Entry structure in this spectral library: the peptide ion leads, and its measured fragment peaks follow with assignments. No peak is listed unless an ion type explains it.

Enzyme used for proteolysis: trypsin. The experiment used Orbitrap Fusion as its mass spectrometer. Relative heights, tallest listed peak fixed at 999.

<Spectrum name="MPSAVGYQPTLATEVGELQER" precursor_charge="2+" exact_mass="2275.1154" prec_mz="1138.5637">
<productMz>175.118 228.134 355.197 387.169 458.243 486.240 543.267 545.307 706.324 731.366 834.384 959.472 1060.518 1113.532 1129.552 1130.054 1131.566 1244.659 1442.748 1553.756 1570.804 1733.897 1790.883</productMz>
<ab>57 70 130 68 120 212 80 70 106 196 313 62 108 74 70 205 177 57 999 93 175 93 223</ab>
<ion>"y1" "int. AVG" "int. PSAV" "b4" "a5" "b5" "b6" "y4" "b7" "y6" "b8" "y8" "y9" "y10-H2O" "precursor-H2O^2+" "precursor-NH3^2+" "y10" "y11" "y13" "y14-NH3" "y14" "y15" "y16"</ion>
</Spectrum>
Match probability: 99%

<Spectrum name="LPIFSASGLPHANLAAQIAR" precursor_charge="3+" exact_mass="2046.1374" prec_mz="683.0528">
<productMz>183.148 211.142 235.117 324.227 358.211 443.300 445.241 471.295 532.797 558.331 581.326 629.366 645.358 666.382 677.377 709.894 742.450 745.416 773.415 779.915 788.930 853.953 856.497 862.463 919.004 927.535 967.530 1064.595 1161.647</productMz>
<ab>410 427 63 87 100 55 105 81 59 128 515 273 308 100 37 264 68 234 96 42 519 82 209 999 378 262 111 95 594</ab>
<ion>"a2" "b2" "int. PH" "b3" "int. PIF" "a4" "int. PIFS" "b4" "y10^2+" "b5" "y11^2+" "b6" "y19^3+" "y13^2+" "precursor-NH3^3+" "b14^2+" "y7" "b15^2+" "b8" "y16-H2O^2+" "y16^2+" "y17-NH3^2+" "y8" "y17^2+" "y18^2+" "y9" "y19^2+" "y10" "y11"</ion>
</Spectrum>
Match probability: 99%

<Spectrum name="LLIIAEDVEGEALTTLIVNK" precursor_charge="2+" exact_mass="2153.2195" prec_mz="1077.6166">
<productMz>185.127 199.181 227.175 261.156 340.260 360.222 473.309 586.394 751.412 788.484 972.605 1158.674 1287.712 1386.780 1501.794</productMz>
<ab>242 350 906 480 999 589 489 314 334 449 344 660 509 346 504</ab>
<ion>"int. IA" "a2" "b2" "y2" "b3" "y3" "y4" "y5" "y14^2+" "y7" "y9" "y11" "y12" "y13" "y14"</ion>
</Spectrum>
Match probability: 98%

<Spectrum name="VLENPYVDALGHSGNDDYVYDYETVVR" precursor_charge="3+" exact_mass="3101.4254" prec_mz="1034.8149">
<productMz>175.118 185.164 213.160 226.082 243.134 244.092 261.123 342.203 357.177 428.250 456.248 474.303 475.220 603.350 699.334 766.410 881.438 898.911 966.432 1044.501 1051.479 1086.996 1143.568 1144.519 1185.539 1194.037 1194.544 1275.569 1276.073 1306.632 1315.106 1315.592 1324.101 1381.124 1421.658 1437.137 1445.644 1707.750 1708.753 1794.790</productMz>
<ab>55 568 522 66 60 126 54 172 118 54 182 100 61 56 74 347 294 52 116 692 91 150 217 435 54 185 323 98 175 195 93 169 999 324 84 152 176 56 65 109</ab>
<ion>"y1" "a2" "b2" "int. EN-H2O" "int. LE" "int. EN" "int. PY" "b3" "int. LEN" "a4" "b4" "y4" "int. PYVD" "y5" "b6-NH3" "y6" "y7" "b17^2+" "y16^2+" "y8" "y18^2+" "y19^2+" "y9" "y20^2+" "y21-NH3^2+" "y21^2+" "y21^2+ isotope" "y22^2+" "y22^2+ isotope" "y10" "y23-H2O^2+" "y23-NH3^2+" "y23^2+" "y24^2+" "y11" "y25-NH3^2+" "y25^2+" "y14" "y14 isotope" "y15"</ion>
</Spectrum>
Match probability: 99%

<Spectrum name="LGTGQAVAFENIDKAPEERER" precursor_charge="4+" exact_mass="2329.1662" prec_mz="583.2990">
<productMz>159.076 171.112 257.124 272.160 295.156 377.189 408.206 443.720 507.771 510.266 544.938 565.284 568.616 578.795 579.047 601.639 609.335 621.825 622.327 625.318 670.330 678.846 680.374 734.362 734.857 743.369 808.386 816.902 827.433 843.908 852.421 901.955 937.472 1014.531</productMz>
<ab>107 222 89 72 189 92 103 95 880 78 212 999 246 185 284 171 97 143 144 158 123 398 150 123 127 536 77 523 83 145 860 328 329 119</ab>
<ion>"int. GT" "b2" "int. GQA" "b3" "y4^2+" "y9^3+" "y6^2+" "y7^2+" "y8^2+" "b6-H2O" "y13^3+" "y9^2+" "y14^3+" "precursor-H2O^4+" "precursor-NH3^4+" "y15^3+" "b7-H2O" "y10^2+" "y10^2+ isotope" "y16^3+" "y11-NH3^2+" "y11^2+" "b8-H2O" "y12-H2O^2+" "y12-NH3^2+" "y12^2+" "y13-NH3^2+" "y13^2+" "b9-H2O" "y14-NH3^2+" "y14^2+" "y15^2+" "y16^2+" "y8"</ion>
</Spectrum>
Match probability: 99%

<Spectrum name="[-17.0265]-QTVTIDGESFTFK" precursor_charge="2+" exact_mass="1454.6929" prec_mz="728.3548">
<productMz>129.102 130.086 147.112 173.128 183.112 187.143 201.123 215.138 284.160 294.144 294.181 302.097 312.155 330.166 385.208 395.192 413.203 498.292 508.276 526.288 542.297 629.329 758.371 797.381 815.392 912.409 930.418 1025.492 1043.502 1144.548</productMz>
<ab>19 15 33 32 43 151 52 48 36 96 67 13 54 65 41 679 351 16 160 31 52 132 36 16 305 81 999 17 218 75</ab>
<ion>"y1-H2O" "y1-NH3" "y1" "int. TV-CO" "int. TV-H2O" "int. TI-CO" "int. TV" "int. TI" "a3" "b3-H2O" "y2" "int. DGE" "b3" "int. TID" "a4" "b4-H2O" "b4" "a5" "b5-H2O" "b5" "y4" "y5" "y6" "y7-H2O" "y7" "y8-H2O" "y8" "y9-H2O" "y9" "y10"</ion>
</Spectrum>
Match probability: 99%